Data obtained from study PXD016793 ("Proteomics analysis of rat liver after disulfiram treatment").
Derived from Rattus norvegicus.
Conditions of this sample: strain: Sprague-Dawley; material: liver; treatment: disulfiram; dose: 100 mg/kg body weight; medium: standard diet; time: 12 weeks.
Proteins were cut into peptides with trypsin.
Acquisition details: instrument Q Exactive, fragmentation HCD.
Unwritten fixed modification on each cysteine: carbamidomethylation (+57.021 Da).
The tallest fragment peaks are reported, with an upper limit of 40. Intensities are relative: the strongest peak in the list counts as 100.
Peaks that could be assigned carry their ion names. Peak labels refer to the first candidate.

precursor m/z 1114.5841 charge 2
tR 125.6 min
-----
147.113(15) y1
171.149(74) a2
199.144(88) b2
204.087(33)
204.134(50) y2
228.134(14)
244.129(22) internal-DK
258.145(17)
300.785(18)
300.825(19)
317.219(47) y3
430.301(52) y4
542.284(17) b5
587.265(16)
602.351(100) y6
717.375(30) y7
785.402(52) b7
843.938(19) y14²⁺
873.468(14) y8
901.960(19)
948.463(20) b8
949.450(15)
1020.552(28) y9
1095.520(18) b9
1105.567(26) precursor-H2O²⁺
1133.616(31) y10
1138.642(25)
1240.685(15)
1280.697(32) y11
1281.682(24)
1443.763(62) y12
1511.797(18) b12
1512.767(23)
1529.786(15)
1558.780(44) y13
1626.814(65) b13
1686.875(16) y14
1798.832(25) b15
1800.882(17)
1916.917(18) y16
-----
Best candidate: VVLDDKDYFLFRDGDILGK
Conf.: high
Elemental formula: C103H158N24O31 | Matched intensity: 78% | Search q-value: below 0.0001 | Measured neutral mass: 2227.154 Da